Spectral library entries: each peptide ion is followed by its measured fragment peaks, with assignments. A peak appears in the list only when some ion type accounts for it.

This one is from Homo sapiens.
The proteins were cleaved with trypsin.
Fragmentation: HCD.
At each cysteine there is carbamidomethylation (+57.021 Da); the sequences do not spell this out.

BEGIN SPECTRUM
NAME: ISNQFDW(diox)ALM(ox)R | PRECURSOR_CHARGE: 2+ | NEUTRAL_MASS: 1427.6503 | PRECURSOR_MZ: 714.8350
	m/z 101.072 | i 29 | ion imm. Q
	m/z 120.081 | i 47 | ion imm. F
	m/z 158.093 | i 10 | ion y1-NH3
	m/z 173.129 | i 36 | ion a2
	m/z 175.119 | i 100 | ion y1
	m/z 183.113 | i 10 | ion b2-H2O
	m/z 201.124 | i 36 | ion b2
	m/z 297.156 | i 13 | ion b3-H2O
	m/z 315.167 | i 13 | ion b3
	m/z 322.153 | i 22 | ion y2
	m/z 330.141 | i 32 | ion int. SNQ
	m/z 371.240 | i 9 | ion y3-CH4SO
	m/z 435.239 | i 30 | ion y3
	m/z 443.222 | i 9 | ion b4
	m/z 506.275 | i 24 | ion y4
	m/z 548.747 | i 16 | ion y8-H2O²⁺
	m/z 549.234 | i 9 | ion y8-NH3²⁺
	m/z 557.751 | i 9 | ion y8²⁺
	m/z 660.344 | i 13 | ion y5-CH4SO
	m/z 724.345 | i 32 | ion y5
	m/z 775.375 | i 31 | ion y6-CH4SO
	m/z 839.376 | i 78 | ion y6
	m/z 922.441 | i 62 | ion y7-CH4SO
	m/z 986.443 | i 86 | ion y7
	m/z 1050.503 | i 19 | ion y8-CH4SO
	m/z 1097.472 | i 10 | ion y8-NH3
	m/z 1114.492 | i 24 | ion y8
	m/z 1228.535 | i 16 | ion y9
	m/z 1315.566 | i 20 | ion y10
END SPECTRUM
Match probability: 0.90

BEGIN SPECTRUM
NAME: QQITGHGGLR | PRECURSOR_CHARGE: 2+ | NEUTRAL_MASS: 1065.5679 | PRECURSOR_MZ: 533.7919
	m/z 101.072 | i 9 | ion a1
	m/z 110.072 | i 47 | ion imm. H
	m/z 112.087 | i 3 | ion imm. R-NH3
	m/z 143.118 | i 7 | ion int. GL-CO
	m/z 158.093 | i 5 | ion y1-NH3
	m/z 171.113 | i 7 | ion int. GL
	m/z 175.119 | i 37 | ion y1
	m/z 187.144 | i 5 | ion int. IT-CO
	m/z 197.129 | i 3 | ion int. IT-H2O
	m/z 215.139 | i 13 | ion int. IT
	m/z 228.135 | i 6 | ion int. GGL
	m/z 239.114 | i 32 | ion b2-H2O
	m/z 240.098 | i 29 | ion b2-NH3
	m/z 242.150 | i 2 | ion int. QI
	m/z 257.124 | i 15 | ion b2
	m/z 270.157 | i 10 | ion y5²⁺
	m/z 288.203 | i 48 | ion y2
	m/z 298.667 | i 7 | ion y6²⁺
	m/z 345.225 | i 5 | ion y3
	m/z 349.192 | i 16 | ion y7²⁺
	m/z 352.199 | i 7 | ion b3-H2O
	m/z 353.182 | i 8 | ion b3-NH3
	m/z 370.209 | i 5 | ion b3
	m/z 402.249 | i 27 | ion y4
	m/z 405.734 | i 7 | ion y8²⁺
	m/z 454.230 | i 7 | ion b4-NH3
	m/z 460.757 | i 5 | ion y9-H2O²⁺
	m/z 461.249 | i 6 | ion y9-NH3²⁺
	m/z 524.787 | i 100 | ion prec-H2O²⁺
	m/z 539.305 | i 17 | ion y5
	m/z 596.327 | i 45 | ion y6
	m/z 648.311 | i 4 | ion b6-NH3
	m/z 680.345 | i 4 | ion y7-NH3
	m/z 697.375 | i 80 | ion y7
	m/z 793.440 | i 3 | ion y8-NH3
	m/z 810.460 | i 59 | ion y8
	m/z 938.515 | i 3 | ion y9
END SPECTRUM
Match probability: 0.99

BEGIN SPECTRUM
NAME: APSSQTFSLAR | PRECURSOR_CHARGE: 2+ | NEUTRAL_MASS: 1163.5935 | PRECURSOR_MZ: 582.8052
	m/z 101.072 | i 7 | ion imm. Q
	m/z 120.081 | i 83 | ion imm. F
	m/z 141.103 | i 50 | ion a2
	m/z 169.097 | i 40 | ion b2
	m/z 175.119 | i 41 | ion y1
	m/z 238.118 | i 7 | ion b3-H2O
	m/z 246.156 | i 15 | ion y2
	m/z 256.129 | i 13 | ion b3
	m/z 325.149 | i 10 | ion b4-H2O
	m/z 359.241 | i 7 | ion y3
	m/z 400.184 | i 8 | ion int. PSSQ
	m/z 446.277 | i 10 | ion y4
	m/z 538.282 | i 10 | ion y10-H2O²⁺
	m/z 547.286 | i 71 | ion y10²⁺
	m/z 573.794 | i 10 | ion prec-H2O²⁺
	m/z 593.344 | i 27 | ion y5
	m/z 694.393 | i 51 | ion y6
	m/z 805.416 | i 8 | ion y7-NH3
	m/z 822.445 | i 34 | ion y7
	m/z 891.467 | i 7 | ion y8-H2O
	m/z 909.479 | i 54 | ion y8
	m/z 919.453 | i 8 | ion b9
	m/z 978.503 | i 9 | ion y9-H2O
	m/z 996.513 | i 100 | ion y9
	m/z 1093.569 | i 9 | ion y10
END SPECTRUM
Match probability: 0.99